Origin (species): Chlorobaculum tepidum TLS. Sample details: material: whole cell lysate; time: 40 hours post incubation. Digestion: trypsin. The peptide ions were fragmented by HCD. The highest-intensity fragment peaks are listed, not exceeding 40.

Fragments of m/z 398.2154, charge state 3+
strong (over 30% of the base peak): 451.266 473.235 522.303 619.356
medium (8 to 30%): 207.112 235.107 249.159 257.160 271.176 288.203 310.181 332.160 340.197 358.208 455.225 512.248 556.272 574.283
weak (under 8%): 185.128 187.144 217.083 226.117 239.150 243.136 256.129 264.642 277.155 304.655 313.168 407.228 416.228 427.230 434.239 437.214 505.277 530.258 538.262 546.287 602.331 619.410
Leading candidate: KGATDTPAYLR
Confidence: high, 99%
Also possible: none
Formula: C52H85N15O17
Mass error: -0.3 ppm
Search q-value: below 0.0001
Taxon: Chlorobaculum tepidum
Identified fragments: 288.203 is y2 +LR; 451.266 is y3 +Y; 522.303 is y4 +A; 619.356 is y5 +P; 310.181 is y5^2; 257.160 is b3 +KGA; 358.208 is b4 +T; 473.235 is b5 +D; 574.283 is b6 +T; 271.176 is y2-17; 434.239 is y3-17; 505.277 is y4-17; 602.331 is y5-17; 239.150 is b3-18; 340.197 is b4-18; 455.225 is b5-18; 556.272 is b6-18; 546.287 is a6; 207.112 is internal AY-28; 217.083 is internal TD; 235.107 is internal AY; 249.159 is internal YL-28; 277.155 is internal YL; 332.160 is internal PAY